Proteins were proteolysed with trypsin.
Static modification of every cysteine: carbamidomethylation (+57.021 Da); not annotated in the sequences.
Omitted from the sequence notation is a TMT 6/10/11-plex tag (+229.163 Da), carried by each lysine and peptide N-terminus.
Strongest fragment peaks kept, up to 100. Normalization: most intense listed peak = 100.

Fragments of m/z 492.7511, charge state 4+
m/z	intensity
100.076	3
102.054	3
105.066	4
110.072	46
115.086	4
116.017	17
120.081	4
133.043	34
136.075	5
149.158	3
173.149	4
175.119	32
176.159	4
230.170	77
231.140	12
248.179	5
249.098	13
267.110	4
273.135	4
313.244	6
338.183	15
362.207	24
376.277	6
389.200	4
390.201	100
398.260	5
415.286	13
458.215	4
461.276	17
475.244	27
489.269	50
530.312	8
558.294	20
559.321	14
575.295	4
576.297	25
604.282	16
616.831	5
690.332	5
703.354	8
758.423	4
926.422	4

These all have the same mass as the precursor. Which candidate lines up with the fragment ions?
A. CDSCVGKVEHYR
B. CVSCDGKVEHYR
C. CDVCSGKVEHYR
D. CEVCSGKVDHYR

B (CVSCDGKVEHYR). Count the b and y ions that match: 7 for A, 10 for B, 7 for C and 4 for D.

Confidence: 0.99
Peak annotations:
mz,ion
102.054,Imm-E
110.072,Imm-H
133.043,Imm-C(cam)
136.075,Imm-Y
175.119,y1
230.170,intact tag
249.098,EH-H2O internal
267.110,EH internal
338.183,y2
362.207,a1
390.201,b1
415.286,GK internal
458.215,y3-NH3
461.276,a2
475.244,y3
489.269,b2
530.312,DGK internal
558.294,b3-H2O
559.321,y7(2+)
576.297,b3
604.282,y4
616.831,y8(2+)
703.354,y5